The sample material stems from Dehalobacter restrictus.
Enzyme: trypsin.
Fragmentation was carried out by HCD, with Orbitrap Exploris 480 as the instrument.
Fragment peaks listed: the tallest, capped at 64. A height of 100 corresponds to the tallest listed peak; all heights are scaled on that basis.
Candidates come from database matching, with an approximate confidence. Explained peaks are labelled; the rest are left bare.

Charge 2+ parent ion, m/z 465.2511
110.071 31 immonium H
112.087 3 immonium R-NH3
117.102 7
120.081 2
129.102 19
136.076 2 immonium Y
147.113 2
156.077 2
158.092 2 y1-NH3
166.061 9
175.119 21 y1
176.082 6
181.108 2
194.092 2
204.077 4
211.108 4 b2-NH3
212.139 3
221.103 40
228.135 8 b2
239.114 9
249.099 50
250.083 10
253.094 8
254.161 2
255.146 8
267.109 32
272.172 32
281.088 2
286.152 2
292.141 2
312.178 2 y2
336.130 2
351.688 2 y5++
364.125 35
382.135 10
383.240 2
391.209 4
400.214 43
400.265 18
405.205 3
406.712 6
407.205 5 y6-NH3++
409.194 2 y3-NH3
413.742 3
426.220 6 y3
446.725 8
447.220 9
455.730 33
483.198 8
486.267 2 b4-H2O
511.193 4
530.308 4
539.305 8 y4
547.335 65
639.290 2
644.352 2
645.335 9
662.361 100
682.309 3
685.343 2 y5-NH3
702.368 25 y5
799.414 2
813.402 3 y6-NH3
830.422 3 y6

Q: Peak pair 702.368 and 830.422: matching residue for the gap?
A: Peak-to-peak difference 128.054; matches glutamine (Q), residue mass 128.059.

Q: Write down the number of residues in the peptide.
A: Its length is 7 residues.

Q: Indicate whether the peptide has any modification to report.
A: Nope.

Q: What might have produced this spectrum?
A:
  VQYINHR | confident

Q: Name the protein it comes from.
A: Probable nicotinate-nucleotide pyrophosphorylase [carboxylating] (nadC, A0A857DFC3), residues 226 to 232.

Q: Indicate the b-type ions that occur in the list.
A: b2.

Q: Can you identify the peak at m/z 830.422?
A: You are looking at y6 at m/z 830.422, which corresponds to the last 6 residues (QYINHR), charge 1+.

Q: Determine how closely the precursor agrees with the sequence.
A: Error -0.3 ppm vs. calculated m/z 465.2512.